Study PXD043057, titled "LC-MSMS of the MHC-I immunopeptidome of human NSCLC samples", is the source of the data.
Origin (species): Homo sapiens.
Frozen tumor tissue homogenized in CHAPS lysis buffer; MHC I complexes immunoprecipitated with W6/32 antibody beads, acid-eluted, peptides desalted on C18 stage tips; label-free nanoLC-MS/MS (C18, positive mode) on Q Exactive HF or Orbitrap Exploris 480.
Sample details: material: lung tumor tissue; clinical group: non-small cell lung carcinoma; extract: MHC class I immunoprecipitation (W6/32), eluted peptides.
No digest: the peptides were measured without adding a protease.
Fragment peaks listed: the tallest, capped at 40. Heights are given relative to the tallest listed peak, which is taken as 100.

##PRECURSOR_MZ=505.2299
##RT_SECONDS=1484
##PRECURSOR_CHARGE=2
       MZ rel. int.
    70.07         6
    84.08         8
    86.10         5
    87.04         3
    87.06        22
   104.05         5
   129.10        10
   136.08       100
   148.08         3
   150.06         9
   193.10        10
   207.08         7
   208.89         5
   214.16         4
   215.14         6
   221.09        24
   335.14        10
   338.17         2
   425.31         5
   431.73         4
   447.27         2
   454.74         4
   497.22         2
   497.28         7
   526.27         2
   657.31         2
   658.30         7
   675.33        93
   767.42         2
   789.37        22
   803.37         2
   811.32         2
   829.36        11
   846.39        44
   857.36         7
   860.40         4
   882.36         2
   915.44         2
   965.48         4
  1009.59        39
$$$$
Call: YGNPRTNGM
Assignment confidence: very high
Elemental formula: C41H64N14O14S
Error: +0.5 ppm
Share of listed intensity explained: 75%
Bonds covered: 5 of 8
Neutral mass: 1008.445 Da
Ion assignments:
150.06 y1
207.08 y2
675.33 y6
338.17 y6^2+
789.37 y7
846.39 y8
221.09 b2
335.14 b3
803.37 b7
860.40 b8
657.31 y6-H2O
658.30 y6-NH3
829.36 y8-NH3
193.10 a2
526.27 int(PRTNG)
70.07 imm(P)
87.06 imm(N)
104.05 imm(M)
136.08 imm(Y)